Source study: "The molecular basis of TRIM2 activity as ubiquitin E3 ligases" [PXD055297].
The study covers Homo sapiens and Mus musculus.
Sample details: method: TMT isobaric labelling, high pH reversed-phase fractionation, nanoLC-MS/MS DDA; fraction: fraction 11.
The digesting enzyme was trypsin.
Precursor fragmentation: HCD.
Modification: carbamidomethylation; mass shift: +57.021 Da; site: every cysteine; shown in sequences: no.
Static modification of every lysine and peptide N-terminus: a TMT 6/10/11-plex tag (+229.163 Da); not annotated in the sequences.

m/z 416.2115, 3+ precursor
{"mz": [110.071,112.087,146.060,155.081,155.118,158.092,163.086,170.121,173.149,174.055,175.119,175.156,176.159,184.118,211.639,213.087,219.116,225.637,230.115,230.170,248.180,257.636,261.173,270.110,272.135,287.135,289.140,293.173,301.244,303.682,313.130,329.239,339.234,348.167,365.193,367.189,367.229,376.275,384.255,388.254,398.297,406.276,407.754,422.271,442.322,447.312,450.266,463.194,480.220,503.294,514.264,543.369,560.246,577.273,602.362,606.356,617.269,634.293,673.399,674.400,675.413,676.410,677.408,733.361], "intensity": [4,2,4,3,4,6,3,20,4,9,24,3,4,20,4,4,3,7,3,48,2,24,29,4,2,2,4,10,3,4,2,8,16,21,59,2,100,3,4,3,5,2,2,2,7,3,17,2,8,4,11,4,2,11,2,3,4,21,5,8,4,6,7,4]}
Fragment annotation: 175.119 y1 +R, 365.193 y2 +W[+3.9949], 480.220 y3 +D, 577.273 y4 +P, 289.140 y4++, 634.293 y5 +G, 733.361 y6 +V, 367.189 y6++, 367.229 b1 +H, 184.118 b1++, 514.264 b2 +M[+15.9949], 257.636 b2++, 158.092 y1-NH3, 348.167 y2-NH3, 463.194 y3-NH3, 560.246 y4-NH3, 617.269 y5-NH3, 450.266 b2-CH4SO, 606.356 b4-CH4SO, 339.234 a1, 155.081 int. GP, 213.087 int. PD, 270.110 int. GPD, 110.071 imm(H), 112.087 imm(R-NH3), 230.170 intact tag
Call: HM[+15.9949]VGPDW[+3.9949]R
Conf.: high, 90%
Alternatives: none in contention
Mods: oxidation on M2 and oxidation to kynurenine on W7
Precursor mass error: -0.0 ppm
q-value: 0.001
Stretches of unproven order: none